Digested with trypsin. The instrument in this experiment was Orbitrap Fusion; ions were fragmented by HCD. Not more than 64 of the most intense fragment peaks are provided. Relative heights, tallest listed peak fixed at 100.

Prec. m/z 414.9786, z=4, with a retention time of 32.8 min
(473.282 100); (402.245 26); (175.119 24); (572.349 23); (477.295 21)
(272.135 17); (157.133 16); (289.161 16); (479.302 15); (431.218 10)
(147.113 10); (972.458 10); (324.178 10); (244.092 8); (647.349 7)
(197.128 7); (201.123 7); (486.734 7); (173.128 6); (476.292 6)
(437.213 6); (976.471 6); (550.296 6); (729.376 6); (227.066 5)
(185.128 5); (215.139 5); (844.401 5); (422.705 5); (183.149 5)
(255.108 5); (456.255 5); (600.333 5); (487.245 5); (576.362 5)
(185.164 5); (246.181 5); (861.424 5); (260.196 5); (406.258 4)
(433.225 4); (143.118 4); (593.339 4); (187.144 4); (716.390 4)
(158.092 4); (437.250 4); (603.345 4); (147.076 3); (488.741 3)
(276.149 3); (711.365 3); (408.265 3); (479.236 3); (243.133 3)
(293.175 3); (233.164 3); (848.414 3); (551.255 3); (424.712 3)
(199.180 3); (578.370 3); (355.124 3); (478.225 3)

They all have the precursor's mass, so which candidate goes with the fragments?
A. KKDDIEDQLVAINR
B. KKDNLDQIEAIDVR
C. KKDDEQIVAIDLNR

Which one? A, KKDDIEDQLVAINR. Ion types: b and y; matched: 12 for A, 1 for B and 4 for C.

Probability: 99%
Assigned peaks: 157.133 = int AI-CO, 158.092 = y1-NH3, 175.119 = y1, 185.128 = int AI, 215.139 = int IE-CO, 243.133 = int IE, 244.092 = int DQ, 272.135 = y2-NH3, 289.161 = y2, 402.245 = y3, 422.705 = b7++, 456.255 = y4-NH3, 473.282 = y4, 478.225 = b8-NH3++, 486.734 = b8++, 487.245 = b4, 572.349 = y5, 600.333 = b5, 711.365 = b6-H2O, 729.376 = b6, 844.401 = b7, 972.458 = b8